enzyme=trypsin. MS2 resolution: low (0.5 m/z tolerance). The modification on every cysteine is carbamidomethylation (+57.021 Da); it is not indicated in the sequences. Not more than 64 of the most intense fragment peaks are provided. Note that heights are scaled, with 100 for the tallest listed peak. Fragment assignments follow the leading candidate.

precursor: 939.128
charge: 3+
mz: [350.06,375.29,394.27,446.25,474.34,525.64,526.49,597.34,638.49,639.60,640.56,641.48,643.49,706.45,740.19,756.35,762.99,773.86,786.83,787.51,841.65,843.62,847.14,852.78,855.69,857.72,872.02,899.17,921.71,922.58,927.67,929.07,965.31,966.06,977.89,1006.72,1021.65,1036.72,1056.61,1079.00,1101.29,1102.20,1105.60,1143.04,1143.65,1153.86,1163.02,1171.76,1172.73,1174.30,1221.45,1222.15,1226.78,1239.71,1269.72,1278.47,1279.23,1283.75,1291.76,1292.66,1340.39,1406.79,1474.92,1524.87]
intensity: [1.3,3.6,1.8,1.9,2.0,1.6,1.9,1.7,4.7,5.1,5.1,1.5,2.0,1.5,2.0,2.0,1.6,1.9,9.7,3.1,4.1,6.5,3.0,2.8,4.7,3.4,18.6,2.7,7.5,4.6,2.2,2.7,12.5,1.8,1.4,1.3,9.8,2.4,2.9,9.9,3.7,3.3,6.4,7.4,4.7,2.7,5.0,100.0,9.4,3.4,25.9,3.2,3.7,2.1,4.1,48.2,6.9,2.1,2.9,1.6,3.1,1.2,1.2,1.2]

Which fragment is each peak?
y9 1105.60
y10 1291.76
y12^2 786.83
y13^2 843.62
y14^2 872.02
y15^2 965.31
y18^2 1143.04
y19^2 1171.76
y20^2 1221.45
y21^2 1278.47
b3 375.29
b4 474.34
b13 1524.87
b9-17 1056.61
y16^2 or b17-18^2 1021.65
y17^2 or b18-18^2 1079.00
y10 M+1 1292.66

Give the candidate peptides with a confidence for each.
FLNVGENLWGLR[Label:13C(6)15N(4)]DWYSVDDIEEK[Label:13C(6)15N(2)] (very strong)

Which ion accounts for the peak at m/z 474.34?
The identity of the m/z 474.34 peak is b4: the first 4 residues (FLNV), charge 1+.

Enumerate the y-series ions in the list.
y9, y10, y12, y13, y14, y15, y18, y19, y20 and y21.

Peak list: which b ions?
b3, b4 and b13.